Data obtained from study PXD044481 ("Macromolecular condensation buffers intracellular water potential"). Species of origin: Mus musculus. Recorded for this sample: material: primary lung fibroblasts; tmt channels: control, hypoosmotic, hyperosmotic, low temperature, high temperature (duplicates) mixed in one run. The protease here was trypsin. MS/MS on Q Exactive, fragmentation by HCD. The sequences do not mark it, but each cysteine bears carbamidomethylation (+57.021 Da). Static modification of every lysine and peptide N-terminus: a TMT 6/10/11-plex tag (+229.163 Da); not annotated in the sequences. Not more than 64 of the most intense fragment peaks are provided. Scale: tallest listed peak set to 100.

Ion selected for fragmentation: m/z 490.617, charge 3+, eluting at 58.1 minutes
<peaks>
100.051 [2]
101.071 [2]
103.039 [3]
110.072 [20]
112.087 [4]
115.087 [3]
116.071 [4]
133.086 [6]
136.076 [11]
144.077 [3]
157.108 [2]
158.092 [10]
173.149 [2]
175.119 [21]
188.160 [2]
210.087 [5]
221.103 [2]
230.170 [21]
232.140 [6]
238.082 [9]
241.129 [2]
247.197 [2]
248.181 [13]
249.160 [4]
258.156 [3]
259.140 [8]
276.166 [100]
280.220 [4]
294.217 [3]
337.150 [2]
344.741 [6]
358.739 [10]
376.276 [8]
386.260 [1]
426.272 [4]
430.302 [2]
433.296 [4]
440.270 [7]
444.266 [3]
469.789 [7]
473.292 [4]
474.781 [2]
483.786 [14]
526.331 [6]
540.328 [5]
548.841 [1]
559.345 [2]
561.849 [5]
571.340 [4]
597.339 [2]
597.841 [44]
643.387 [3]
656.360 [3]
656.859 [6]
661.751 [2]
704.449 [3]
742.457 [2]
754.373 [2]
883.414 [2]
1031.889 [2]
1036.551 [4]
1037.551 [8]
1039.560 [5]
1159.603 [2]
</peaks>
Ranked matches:
1. KEYSLDTR (99%)
Modified residues: only the fixed ones
Elemental formula: C59[13C]8H110N14[15N]2O20
Monoisotopic mass: 1468.8291 Da
Matched intensity: 58%
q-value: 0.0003
Measured neutral mass: 1468.829 Da
Order not shown by the fragments: none
Fragment assignments: 112.087 (imm. R-NH3), 136.076 (imm. Y), 157.108 (y1-H2O), 158.092 (y1-NH3), 175.119 (y1), 230.170 (whole tag), 258.156 (y2-H2O), 259.140 (y2-NH3), 276.166 (y2), 294.217 (b1^2), 358.739 (b2^2), 440.270 (b3^2), 474.781 (b4-H2O^2), 483.786 (b4^2), 540.328 (b5^2), 597.841 (b6^2), 754.373 (y6), 883.414 (y7)